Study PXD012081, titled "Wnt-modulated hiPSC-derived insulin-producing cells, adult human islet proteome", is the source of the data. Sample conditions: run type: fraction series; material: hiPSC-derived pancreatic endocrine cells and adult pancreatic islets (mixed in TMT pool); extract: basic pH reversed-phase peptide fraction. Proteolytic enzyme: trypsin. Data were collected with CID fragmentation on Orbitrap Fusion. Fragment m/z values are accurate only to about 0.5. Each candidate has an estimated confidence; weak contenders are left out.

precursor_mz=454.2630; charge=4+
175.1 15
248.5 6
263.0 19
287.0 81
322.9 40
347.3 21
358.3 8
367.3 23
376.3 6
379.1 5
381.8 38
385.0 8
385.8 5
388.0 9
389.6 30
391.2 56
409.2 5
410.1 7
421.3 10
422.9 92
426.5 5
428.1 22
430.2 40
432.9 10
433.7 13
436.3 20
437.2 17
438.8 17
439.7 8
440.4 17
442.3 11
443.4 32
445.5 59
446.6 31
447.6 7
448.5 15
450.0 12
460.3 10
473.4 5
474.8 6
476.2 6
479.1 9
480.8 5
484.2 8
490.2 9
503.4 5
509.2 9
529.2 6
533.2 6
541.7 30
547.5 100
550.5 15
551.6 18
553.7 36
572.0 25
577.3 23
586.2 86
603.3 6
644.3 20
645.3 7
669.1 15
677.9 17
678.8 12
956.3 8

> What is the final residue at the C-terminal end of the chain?
R (arginine).

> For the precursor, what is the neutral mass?
Multiplying (m/z − 1.00728) by 4 gives a neutral mass of 1813.023 Da.

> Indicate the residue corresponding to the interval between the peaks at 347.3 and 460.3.
Gap: 113.0 | Match: leucine or isoleucine (L/I) | Residue mass: 113.1

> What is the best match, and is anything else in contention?
[TMT6plex]-K[TMT6plex]RDPGSAPSLGDR
Certainty: very high, 99%

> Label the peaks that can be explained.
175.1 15 y1
248.5 6 unknown
263.0 19 unknown
287.0 81 unknown
322.9 40 y6++
347.3 21 y3
358.3 8 y7++
367.3 23 unknown
376.3 6 unknown
379.1 5 unknown
381.8 38 unknown
385.0 8 unknown
385.8 5 unknown
388.0 9 unknown
389.6 30 unknown
391.2 56 b7+++
409.2 5 unknown
410.1 7 y12+++
421.3 10 unknown
422.9 92 unknown
426.5 5 unknown
428.1 22 unknown
430.2 40 y9++ or b3++
432.9 10 unknown
433.7 13 unknown
436.3 20 unknown
437.2 17 unknown
438.8 17 unknown
439.7 8 unknown
440.4 17 unknown
442.3 11 y4-H2O
443.4 32 unknown
445.5 59 unknown
446.6 31 unknown
447.6 7 unknown
448.5 15 unknown
450.0 12 p-H2O++++
460.3 10 y4
473.4 5 unknown
474.8 6 unknown
476.2 6 unknown
479.1 9 y10++
480.8 5 unknown
484.2 8 unknown
490.2 9 b10+++
503.4 5 unknown
509.2 9 b11+++
529.2 6 y5-H2O
533.2 6 unknown
541.7 30 unknown
547.5 100 y5 or b12+++
550.5 15 b6++
551.6 18 unknown
553.7 36 unknown
572.0 25 unknown
577.3 23 unknown
586.2 86 b7++
603.3 6 unknown
644.3 20 y6
645.3 7 y6 isotope
669.1 15 b9-H2O++
677.9 17 b9++
678.8 12 unknown
956.3 8 unknown

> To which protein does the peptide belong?
DNA polymerase delta catalytic subunit (POLD1, P28340), residues 909 to 921.